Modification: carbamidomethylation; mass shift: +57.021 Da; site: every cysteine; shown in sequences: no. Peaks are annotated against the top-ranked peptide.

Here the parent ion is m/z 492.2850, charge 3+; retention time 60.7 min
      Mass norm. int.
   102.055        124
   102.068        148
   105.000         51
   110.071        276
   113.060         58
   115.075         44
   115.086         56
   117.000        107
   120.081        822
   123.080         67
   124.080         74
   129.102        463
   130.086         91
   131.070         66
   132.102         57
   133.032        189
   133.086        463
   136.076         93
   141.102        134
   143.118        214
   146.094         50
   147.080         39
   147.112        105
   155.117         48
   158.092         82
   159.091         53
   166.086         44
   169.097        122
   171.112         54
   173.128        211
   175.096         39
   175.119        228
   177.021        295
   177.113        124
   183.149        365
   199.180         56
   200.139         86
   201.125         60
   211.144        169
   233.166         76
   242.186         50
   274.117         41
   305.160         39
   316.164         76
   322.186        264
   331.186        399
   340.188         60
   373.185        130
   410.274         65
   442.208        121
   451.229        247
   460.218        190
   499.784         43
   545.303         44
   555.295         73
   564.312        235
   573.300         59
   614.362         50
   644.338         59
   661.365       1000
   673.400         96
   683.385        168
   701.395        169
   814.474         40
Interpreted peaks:
102.06  imm. E
120.08  imm. F
141.10  int. PA-28
158.09  y(1)-17
169.10  int. PA
173.13  int. SI-28
175.12  y(1)
183.15  int. IP-28
201.13  int. SI
211.14  int. IP
242.19  b(2)
305.16  y(2)-17
316.16  int. PAF
322.19  y(2)
331.19  y(5)^2
340.19  int. PIE
373.19  int. PAFG
410.27  b(4)
451.23  y(3)
460.22  int. PAFGS
564.31  y(4)
573.30  int. PAFGSI
614.36  b(6)
644.34  y(5)-17
661.37  y(5)
673.40  a(7)
683.39  b(7)-18
701.40  b(7)
814.47  b(8)
Best candidate: KIPAFGSIPIEFR
Assignment confidence: secure
Alternative assignments: none close
Modifications: none | Elemental formula: C71H111N17O17 | Calculated mass: 1473.8344 Da | Share of listed intensity explained: 59% | Cleavages seen: 9 of 12 | Observed mass: 1473.833 Da | Order not fixed by the main ion series: K1-I2, P3-A4, F5-G6

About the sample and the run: Conditions of this sample: genotype: wild type; material: lung. Digested with trypsin. These are HCD spectra.